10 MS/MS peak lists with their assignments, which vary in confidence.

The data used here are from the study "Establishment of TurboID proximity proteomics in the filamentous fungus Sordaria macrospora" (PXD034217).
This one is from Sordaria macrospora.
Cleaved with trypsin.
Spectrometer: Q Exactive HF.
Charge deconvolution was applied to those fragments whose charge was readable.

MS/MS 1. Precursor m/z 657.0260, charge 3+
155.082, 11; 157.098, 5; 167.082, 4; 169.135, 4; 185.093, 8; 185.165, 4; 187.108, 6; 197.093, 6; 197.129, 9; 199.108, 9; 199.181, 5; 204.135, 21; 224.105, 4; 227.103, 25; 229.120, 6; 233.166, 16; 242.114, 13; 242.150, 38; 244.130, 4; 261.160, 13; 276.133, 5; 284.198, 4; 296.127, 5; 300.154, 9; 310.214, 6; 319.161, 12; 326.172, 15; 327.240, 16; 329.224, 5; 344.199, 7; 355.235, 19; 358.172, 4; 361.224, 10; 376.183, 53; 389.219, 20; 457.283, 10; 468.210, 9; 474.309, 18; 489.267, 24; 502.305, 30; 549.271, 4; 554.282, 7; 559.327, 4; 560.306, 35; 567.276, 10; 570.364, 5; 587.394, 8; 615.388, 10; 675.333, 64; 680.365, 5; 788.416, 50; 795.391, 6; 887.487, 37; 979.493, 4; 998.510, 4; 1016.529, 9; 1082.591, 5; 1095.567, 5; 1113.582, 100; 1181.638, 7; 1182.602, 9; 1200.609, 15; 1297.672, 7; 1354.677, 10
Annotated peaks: y(1) (204.135); y(2) (319.161); y(3) (376.183); y(4) (489.267); y(5) (560.306); y(6) (675.333); y(7) (788.416); y(8) (887.487); y(9) (1016.529); y(10) (1113.582); y(11) (1200.609); y(12) (1297.672); y(13) (1354.677); b(3) (242.150); b(4) (355.235); b(5) (502.305); b(6) (615.388); b(11) (1082.591); y(1)-NH3 (187.108); y(3)-H2O (358.172); y(9)-H2O (998.510); y(10)-H2O (1095.567); y(11)-H2O (1182.602); a(4) (327.240); a(5) (474.309); a(6) (587.394); internal-GP (155.082); internal-PS-CO (157.098); internal-PS-H2O (167.082); internal-PS (185.093); internal-PE-CO (199.108); internal-GPS-H2O (224.105); internal-PE (227.103); internal-EV (229.120); internal-IF-CO (233.166); internal-GPS (242.114); internal-IF (261.160); internal-GLI (284.198); internal-IDA (300.154); internal-PEV (326.172); internal-PEVID (554.282)
Proposed sequence: AGLIFIGPSPEVIDALGDK(+57.02)
How sure: moderate, 75%

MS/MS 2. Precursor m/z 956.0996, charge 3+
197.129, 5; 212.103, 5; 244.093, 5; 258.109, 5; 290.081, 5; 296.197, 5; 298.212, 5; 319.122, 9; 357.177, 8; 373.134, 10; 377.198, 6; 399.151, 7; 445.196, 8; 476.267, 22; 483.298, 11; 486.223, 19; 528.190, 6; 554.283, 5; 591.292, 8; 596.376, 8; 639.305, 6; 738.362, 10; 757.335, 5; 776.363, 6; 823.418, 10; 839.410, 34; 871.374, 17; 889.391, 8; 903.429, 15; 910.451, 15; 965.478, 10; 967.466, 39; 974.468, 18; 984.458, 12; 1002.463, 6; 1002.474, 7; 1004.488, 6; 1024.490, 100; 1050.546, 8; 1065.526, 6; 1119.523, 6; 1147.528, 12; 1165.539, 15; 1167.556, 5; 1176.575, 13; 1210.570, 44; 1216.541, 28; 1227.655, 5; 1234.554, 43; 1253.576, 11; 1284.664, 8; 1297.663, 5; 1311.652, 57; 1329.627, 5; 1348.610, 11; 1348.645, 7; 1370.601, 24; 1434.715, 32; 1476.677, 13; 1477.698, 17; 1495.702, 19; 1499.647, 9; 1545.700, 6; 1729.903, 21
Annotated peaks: y(3) (377.198); y(4) (476.267); y(5) (591.292); y(6) (738.362); y(7) (839.410); y(8) (910.451); y(9) (967.466); y(10) (1024.490); y(11) (1210.570); y(12) (1370.601); y(13) (1499.647); b(6) (639.305); b(7) (776.363); b(9) (1004.488); b(10) (1167.556)
Proposed sequence: ETSHALHN(+0.98)LYSLEC(+57.02)WGGATFDVAMR
How sure: moderate, 75%
Other candidates: ETSHALHNLYSLEC(+57.02)WGGATFDVAMR as its M+1 isotope [very low, 20%]

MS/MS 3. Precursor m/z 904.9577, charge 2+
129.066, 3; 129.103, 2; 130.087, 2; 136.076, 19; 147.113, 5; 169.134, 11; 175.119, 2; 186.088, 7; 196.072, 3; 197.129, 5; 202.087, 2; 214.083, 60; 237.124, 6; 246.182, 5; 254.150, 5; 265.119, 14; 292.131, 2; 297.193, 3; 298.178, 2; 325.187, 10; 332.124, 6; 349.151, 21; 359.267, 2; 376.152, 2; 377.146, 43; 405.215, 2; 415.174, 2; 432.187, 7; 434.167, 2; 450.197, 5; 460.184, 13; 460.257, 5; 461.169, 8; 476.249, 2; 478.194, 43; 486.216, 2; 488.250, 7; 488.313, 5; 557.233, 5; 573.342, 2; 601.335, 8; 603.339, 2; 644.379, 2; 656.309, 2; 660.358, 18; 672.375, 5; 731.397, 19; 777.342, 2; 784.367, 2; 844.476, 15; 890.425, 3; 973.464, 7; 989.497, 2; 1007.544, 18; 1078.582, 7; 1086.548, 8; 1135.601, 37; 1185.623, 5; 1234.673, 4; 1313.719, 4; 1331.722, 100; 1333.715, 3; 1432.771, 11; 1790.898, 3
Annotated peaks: y(1) (147.113); y(2) (246.182); y(3) (359.267); y(4) (488.313); y(5) (603.339); y(6) (660.358); y(7) (731.397); y(8) (844.476); y(9) (1007.544); y(10) (1078.582); y(11) (1135.601); y(12) (1234.673); y(13) (1331.722); y(14) (1432.771); b(2) (214.083); b(3) (377.146); b(4) (478.194); y(1)-H2O (129.103); y(1)-NH3 (130.087); y(13)-H2O (1313.719); b(2)-H2O (196.072); b(4)-H2O (460.184); b(4)-NH3 (461.169); b(5)-H2O (557.233); b(6)-H2O (656.309); b(8)-H2O (784.367); a(2) (186.088); a(3) (349.151); a(4) (450.197); internal-GA (129.066); internal-PV-CO (169.134); internal-PV (197.129); internal-YT-CO (237.124); internal-PVG (254.150); internal-YT (265.119); internal-QY (292.131); internal-TPV (298.178); internal-PVGA (325.187); internal-GAYL (405.215); internal-PVGAY (488.250); internal-PVGAYL (601.335); imm(Y) (136.076)
Proposed sequence: (+27.99)-GQYTPVGAYLAGDEIVK
How sure: high, 90%
Mass error: +0.9 ppm

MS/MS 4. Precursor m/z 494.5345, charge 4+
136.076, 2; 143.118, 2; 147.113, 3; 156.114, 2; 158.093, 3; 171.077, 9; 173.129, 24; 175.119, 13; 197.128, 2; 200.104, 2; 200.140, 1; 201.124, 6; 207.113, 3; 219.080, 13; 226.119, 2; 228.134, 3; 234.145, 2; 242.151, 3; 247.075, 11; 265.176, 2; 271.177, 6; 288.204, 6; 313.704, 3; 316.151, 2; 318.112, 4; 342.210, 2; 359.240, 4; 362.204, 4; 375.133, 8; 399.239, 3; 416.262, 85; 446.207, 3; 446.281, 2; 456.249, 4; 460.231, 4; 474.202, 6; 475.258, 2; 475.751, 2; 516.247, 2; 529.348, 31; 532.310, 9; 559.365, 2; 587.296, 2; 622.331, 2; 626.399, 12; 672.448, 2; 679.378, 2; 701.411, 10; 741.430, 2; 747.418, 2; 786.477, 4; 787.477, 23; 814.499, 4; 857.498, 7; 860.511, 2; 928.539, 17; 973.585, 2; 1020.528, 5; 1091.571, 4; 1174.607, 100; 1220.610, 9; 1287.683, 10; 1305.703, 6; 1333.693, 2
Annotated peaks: y(1) (175.119); y(2) (288.204); y(3) (359.240); y(4) (416.262); y(5) (529.348); y(5)²⁺ (265.176); b(2) (247.075); b(3) (318.112); b(4) (375.133); b(5) (474.202); b(10) (1020.528); b(11) (1091.571); b(12) (1220.610); b(13) (1333.693); y(1)-NH3 (158.093); y(2)-NH3 (271.177); y(3)-NH3 (342.210); y(4)-NH3 (399.239); a(2) (219.080); a(5) (446.207); a(13) (1305.703); internal-AGV (228.134); internal-IGA (242.151)
Proposed sequence: DMAGVLKPHAAT(+27.99)LLIGAIR
How sure: high, 85%
Mass error: +0.2 ppm

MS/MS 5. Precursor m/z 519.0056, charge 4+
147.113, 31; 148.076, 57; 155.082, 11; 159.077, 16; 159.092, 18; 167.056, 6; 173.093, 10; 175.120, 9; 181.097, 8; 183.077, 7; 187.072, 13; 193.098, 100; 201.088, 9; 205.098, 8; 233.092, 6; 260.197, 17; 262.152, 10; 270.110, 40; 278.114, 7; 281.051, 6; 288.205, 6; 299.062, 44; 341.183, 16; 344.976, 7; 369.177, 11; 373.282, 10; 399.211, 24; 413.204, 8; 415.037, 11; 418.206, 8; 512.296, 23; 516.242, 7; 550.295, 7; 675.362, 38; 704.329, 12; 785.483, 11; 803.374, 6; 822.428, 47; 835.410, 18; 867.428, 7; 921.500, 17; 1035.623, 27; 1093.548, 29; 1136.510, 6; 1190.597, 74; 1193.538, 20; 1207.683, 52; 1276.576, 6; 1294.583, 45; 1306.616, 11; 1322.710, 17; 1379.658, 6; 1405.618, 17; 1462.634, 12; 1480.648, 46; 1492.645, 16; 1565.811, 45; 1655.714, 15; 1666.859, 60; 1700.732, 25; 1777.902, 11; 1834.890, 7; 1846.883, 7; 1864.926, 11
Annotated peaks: y(1) (147.113); y(2) (260.197); y(3) (373.282); y(7) (785.483); y(10) (1207.683); y(11) (1322.710); y(13) (1565.811); y(14) (1666.859); b(2) (278.114); b(14) (1700.732); y(15)-H2O (1777.902); a(1) (193.098); internal-PSLD (413.204); imm(W) (159.092)
Proposed sequence: (+57.02)-YGETGWDHREPSLDIIK
How sure: moderate, 65%

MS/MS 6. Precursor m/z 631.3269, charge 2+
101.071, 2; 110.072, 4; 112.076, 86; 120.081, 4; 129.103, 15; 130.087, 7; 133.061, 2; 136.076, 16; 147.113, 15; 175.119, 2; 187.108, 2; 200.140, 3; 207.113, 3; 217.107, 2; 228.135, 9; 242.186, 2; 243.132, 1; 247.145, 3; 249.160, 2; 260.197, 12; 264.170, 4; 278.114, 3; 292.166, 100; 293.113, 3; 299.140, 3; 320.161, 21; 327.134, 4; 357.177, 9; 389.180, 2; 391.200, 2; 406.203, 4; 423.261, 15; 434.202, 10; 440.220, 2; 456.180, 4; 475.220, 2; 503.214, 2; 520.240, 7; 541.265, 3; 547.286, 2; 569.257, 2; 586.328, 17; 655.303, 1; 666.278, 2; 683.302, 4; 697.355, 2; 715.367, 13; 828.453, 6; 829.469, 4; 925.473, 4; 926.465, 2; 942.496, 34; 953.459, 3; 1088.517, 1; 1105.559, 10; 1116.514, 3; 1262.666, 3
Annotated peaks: y(1) (147.113); y(2) (260.197); y(3) (423.261); y(4) (586.328); y(5) (715.367); y(6) (828.453); y(7) (942.496); y(8) (1105.559); b(2) (320.161); b(3) (434.202); b(4) (547.286); y(1)-NH3 (130.087); y(2)-H2O (242.186); y(5)-H2O (697.355); y(7)-NH3 (925.473); a(1) (129.103); a(2) (292.166); internal-NL-CO (200.140); internal-NL (228.135); internal-YN (278.114); internal-EY (293.113); internal-YY-CO (299.140); internal-YY (327.134); internal-NLE (357.177); internal-YNL (391.200); internal-YYL (440.220); internal-EYY (456.180); internal-YNLE (520.240); imm(Y) (136.076)
Proposed sequence: K(+27.99)YNLEYYLK
How sure: high, 85%
Other candidates: (+27.99)-KYNLEYYLK [very low, 5%]
Mass error: +0.2 ppm

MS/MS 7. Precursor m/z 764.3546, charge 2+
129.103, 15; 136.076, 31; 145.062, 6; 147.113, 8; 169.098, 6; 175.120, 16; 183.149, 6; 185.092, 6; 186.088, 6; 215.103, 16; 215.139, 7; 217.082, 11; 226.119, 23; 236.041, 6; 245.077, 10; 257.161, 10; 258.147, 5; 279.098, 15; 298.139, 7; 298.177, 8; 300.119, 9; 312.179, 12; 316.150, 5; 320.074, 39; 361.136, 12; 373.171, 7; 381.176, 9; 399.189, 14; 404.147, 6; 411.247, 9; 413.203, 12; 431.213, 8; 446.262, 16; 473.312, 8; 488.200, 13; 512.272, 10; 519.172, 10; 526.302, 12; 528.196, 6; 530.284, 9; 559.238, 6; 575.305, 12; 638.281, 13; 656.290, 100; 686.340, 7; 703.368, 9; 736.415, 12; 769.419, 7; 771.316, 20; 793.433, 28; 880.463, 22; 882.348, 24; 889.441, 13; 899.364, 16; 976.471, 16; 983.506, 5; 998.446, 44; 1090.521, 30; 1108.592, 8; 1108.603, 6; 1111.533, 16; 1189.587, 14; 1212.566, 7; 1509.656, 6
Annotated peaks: y(1) (147.113); y(3) (373.171); y(4) (488.200); y(5) (559.238); y(6) (656.290); y(7) (771.316); y(9) (998.446); y(10) (1111.533); b(2) (215.103); b(3) (316.150); b(5) (530.284); y(1)-H2O (129.103); y(2)-H2O (258.147); y(6)-H2O (638.281); y(8)-NH3 (882.348); b(3)-H2O (298.139); b(4)-H2O (399.189); b(5)-H2O (512.272); internal-DTTL (431.213)
Proposed sequence: VDTTLVQDPADN(-17.03)EK
How sure: moderate, 75%

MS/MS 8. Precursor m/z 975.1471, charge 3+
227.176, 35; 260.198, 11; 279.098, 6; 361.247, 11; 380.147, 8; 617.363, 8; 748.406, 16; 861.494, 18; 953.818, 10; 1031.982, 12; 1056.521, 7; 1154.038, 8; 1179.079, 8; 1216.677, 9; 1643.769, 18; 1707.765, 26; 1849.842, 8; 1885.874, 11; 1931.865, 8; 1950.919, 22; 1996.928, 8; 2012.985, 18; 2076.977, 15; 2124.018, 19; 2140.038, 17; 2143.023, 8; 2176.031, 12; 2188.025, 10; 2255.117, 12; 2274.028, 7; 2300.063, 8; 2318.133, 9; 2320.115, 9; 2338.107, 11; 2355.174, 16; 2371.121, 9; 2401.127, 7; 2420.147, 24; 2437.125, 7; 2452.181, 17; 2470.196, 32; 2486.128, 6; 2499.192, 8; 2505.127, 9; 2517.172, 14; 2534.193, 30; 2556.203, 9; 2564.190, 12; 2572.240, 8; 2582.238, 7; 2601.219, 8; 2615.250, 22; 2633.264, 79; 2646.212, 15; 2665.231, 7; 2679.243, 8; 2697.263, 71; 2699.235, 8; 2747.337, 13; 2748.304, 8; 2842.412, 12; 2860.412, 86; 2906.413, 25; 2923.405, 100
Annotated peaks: y(2) (260.198); y(3) (361.247); y(5) (617.363); y(6) (748.406); y(7) (861.494); y(10) (1216.677); y(15) (1849.842); y(17) (2076.977); y(19) (2318.133); y(21) (2534.193); y(22) (2697.263); b(2) (227.176); b(14) (1707.765); b(18) (2176.031); y(17)-CH4SO (2012.985); y(18)-NH3 (2188.025); y(20)-CH4SO (2355.174); y(21)-CH4SO (2470.196); y(21)-NH3 (2517.172); y(22)-CH4SO (2633.264); y(22)-H2O (2679.243); b(14)-CH4SO (1643.769); b(16)-CH4SO (1885.874); b(16)-H2O (1931.865); b(21)-CH4SO (2499.192); b(22)-H2O (2646.212); precursor-CH4SO³⁺ (953.818); internal-YDT (380.147)
Proposed sequence: LLYDTLQNILM(+15.99)GYDNQIIMQQTLK, carrying a calcium ion in place of two protons (+37.947 Da) at an undetermined site
How sure: low, 40%

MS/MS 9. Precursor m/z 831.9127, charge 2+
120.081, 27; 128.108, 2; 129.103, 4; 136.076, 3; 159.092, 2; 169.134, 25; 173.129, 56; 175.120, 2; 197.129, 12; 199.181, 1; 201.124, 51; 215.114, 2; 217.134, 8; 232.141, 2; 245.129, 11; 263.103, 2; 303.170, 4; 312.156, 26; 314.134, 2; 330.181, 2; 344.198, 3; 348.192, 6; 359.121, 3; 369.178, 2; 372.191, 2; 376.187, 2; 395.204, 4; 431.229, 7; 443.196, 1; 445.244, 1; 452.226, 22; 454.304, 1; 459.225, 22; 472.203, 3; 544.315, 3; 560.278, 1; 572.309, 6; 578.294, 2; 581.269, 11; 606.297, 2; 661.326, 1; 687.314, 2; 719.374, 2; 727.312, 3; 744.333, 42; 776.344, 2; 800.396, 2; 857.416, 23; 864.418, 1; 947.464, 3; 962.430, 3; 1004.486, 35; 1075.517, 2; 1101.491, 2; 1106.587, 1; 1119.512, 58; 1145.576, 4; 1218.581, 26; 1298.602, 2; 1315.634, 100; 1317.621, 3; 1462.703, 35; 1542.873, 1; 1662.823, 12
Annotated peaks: -
Proposed sequence: unknown

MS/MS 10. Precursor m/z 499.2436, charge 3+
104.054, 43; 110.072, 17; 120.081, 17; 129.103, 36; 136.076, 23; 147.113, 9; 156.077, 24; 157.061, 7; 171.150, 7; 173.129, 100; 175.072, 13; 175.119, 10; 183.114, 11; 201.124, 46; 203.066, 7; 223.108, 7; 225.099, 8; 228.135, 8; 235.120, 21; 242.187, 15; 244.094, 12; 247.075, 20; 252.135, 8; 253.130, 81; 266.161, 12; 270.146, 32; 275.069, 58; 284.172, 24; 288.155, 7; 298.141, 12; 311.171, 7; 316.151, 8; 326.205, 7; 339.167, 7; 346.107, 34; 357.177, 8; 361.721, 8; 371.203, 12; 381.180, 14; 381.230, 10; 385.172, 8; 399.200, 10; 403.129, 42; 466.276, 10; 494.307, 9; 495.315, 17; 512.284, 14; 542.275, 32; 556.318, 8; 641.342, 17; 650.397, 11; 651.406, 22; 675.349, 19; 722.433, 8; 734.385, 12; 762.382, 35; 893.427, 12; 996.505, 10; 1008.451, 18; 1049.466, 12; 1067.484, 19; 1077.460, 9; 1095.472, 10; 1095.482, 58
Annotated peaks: y(1) (147.113); y(2) (284.172); y(3) (399.200); y(4) (512.284); y(5) (675.349); y(6) (762.382); y(7) (893.427); y(8) (1008.451); y(9) (1095.482); b(2) (201.124); b(3) (288.155); y(1)-H2O (129.103); y(2)-H2O (266.161); b(2)-H2O (183.114); b(3)-H2O (270.146); a(2) (173.129); internal-ISD-H2O (298.141); internal-ISD (316.151); imm(M) (104.054); imm(H) (110.072); imm(Y) (136.076)
Proposed sequence: ISSISDMSYLS(+27.99)HK
How sure: high, 90%
Mass error: +4.4 ppm